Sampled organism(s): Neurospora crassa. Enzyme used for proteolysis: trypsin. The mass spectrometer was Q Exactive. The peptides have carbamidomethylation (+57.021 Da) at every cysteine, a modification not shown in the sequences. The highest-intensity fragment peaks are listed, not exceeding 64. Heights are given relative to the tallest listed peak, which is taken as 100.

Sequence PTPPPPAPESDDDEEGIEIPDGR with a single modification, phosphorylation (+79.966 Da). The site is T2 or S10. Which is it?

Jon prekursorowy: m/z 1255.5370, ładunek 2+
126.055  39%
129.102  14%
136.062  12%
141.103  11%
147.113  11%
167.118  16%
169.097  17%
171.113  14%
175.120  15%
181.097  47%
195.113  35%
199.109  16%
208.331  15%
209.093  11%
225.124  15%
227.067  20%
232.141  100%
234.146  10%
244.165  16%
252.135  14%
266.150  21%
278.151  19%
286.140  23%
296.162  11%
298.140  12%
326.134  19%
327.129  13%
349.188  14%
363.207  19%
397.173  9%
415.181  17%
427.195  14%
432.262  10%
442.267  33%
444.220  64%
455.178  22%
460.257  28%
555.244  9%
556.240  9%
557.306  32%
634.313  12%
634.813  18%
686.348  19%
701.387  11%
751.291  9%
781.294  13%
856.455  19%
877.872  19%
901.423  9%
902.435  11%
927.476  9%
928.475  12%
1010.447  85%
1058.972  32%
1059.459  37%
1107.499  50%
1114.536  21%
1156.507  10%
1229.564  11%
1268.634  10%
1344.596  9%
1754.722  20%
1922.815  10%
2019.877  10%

Site: S10. Peptide: PTPPPPAPES[+79.9663]DDDEEGIEIPDGR. On the basis of b2 at 199.109 and b3 at 296.162, the site that fits is S10, not T2.

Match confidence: confident, 99%
Peak identities: PA-CO internal 141.103 | PP-CO internal 167.118 | PA internal 169.097 | a2 171.113 | y1 175.120 | b2-H2O 181.097 | PP internal 195.113 | b2 199.109 | y2 232.141 | PPA internal 266.150 | b3-H2O 278.151 | b3 296.162 | APE internal 298.140 | PPPA internal 363.207 | y4-NH3 427.195 | y4 444.220 | PPPPA internal 460.257 | y5 557.306 | y6 686.348 | y8 856.455 | y16-H3PO4++ 877.872 | y19-H3PO4++ 1010.447 | y20-H3PO4++ 1058.972 | y21-H3PO4++ 1107.499 | y10 1114.536 | y11 1229.564 | y12 1344.596 | y16-H3PO4 1754.722 | y18-H3PO4 1922.815 | y19-H3PO4 2019.877